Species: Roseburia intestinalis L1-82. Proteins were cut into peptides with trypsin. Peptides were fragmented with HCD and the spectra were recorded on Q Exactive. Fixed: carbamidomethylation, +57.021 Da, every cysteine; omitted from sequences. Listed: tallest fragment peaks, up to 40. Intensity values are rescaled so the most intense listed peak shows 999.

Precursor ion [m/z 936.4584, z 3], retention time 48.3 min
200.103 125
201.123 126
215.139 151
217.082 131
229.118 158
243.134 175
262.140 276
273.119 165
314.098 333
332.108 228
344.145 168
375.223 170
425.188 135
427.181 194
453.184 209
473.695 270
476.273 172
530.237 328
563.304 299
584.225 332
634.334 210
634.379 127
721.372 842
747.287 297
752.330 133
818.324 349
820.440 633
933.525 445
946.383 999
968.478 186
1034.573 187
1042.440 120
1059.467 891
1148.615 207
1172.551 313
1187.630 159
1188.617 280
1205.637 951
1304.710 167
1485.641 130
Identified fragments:
| m/z | ion |
|---|---|
| 262.140 | y2+ |
| 375.223 | y3+ |
| 476.273 | y4+ |
| 563.304 | y5+ |
| 634.334 | y6+ |
| 721.372 | y7+ |
| 820.440 | y8+ |
| 933.525 | y9+ |
| 1034.573 | y10+ |
| 1148.615 | y11+ |
| 1205.637 | y12+ |
| 1304.710 | y13+ |
| 453.184 | b4+ |
| 584.225 | b5+ |
| 747.287 | b6+ |
| 818.324 | b7+ |
| 946.383 | b8+ |
| 473.695 | b8++ |
| 1059.467 | b9+ |
| 530.237 | b9++ |
| 1172.551 | b10+ |
| 752.330 | b13++ |
| 1187.630 | y12-H2O+ |
| 1188.617 | y12-NH3+ |
| 1042.440 | b9-NH3+ |
| 1485.641 | b13-H2O+ |
| 425.188 | a4+ |
| 200.103 | AQ internal |
| 201.123 | TV internal |
| 215.139 | TL internal |
| 217.082 | DT internal |
| 229.118 | ID internal |
| 273.119 | GNT internal |
| 314.098 | DDT-H2O internal |
| 332.108 | DDT internal |
| 344.145 | IDD internal |
Suggested sequence: SNNHMYAQIIDDTVGNTLVSASTLDK
Match probability: 0.99
PTMs: none
Monoisotopic mass: 2806.3443 Da
Intensity explained: 94%
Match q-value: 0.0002
Taxon: Roseburia intestinalis
Order not fixed by the main ion series: S1-H4, D11-T13, D25-K26